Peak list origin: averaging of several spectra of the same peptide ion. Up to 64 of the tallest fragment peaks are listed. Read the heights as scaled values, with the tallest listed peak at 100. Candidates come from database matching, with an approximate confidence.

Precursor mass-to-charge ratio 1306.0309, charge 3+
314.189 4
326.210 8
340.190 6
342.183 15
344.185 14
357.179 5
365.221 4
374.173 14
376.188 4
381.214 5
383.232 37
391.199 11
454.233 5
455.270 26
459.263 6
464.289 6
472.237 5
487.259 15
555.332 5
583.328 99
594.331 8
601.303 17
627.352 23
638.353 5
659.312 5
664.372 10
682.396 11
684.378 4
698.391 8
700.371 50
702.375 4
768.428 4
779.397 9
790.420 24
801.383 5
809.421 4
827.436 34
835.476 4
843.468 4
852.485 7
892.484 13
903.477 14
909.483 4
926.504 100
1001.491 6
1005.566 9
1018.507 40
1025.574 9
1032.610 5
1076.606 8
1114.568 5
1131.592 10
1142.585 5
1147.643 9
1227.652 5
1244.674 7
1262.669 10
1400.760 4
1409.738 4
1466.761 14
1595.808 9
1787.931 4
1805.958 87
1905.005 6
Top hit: Q(pyro)VYLNVGNFLLGVAALGLDAVPIEGFDAAILDAEFGLK [99%]
Mods: cyclisation to pyroglutamate on Q1
Chemical formula: C184H283N41O53
Theoretical neutral mass: 3915.0710 Da
Organism: Escherichia coli
Order not fixed by the main ion series: Q1-Y3, G7-F9, G12-V13, A14-A20, P22-I23, A33-E34, F35-K38
Fragment matches:
* 340.190 = int. PIE
* 357.179 = int. GLDA
* 374.173 = b3
* 391.199 = int. YLN
* 459.263 = a4
* 464.289 = y4
* 487.259 = b4
* 601.303 = b5
* 659.312 = int. PIEGFD
* 664.372 = y6
* 700.371 = b6
* 779.397 = y7
* 892.484 = y8
* 903.477 = y17^2+
* 1005.566 = y9
* 1018.507 = b9
* 1076.606 = y10
* 1114.568 = b10-17
* 1131.592 = b10
* 1147.643 = y11
* 1227.652 = b11-17
* 1244.674 = b11
* 1262.669 = y12
* 1400.760 = b13
* 1409.738 = y13
* 1466.761 = y14
* 1595.808 = y15
* 1787.931 = y17-18
* 1805.958 = y17
* 1905.005 = y18

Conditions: The sample under study is from Escherichia coli. Fragmentation method: HCD.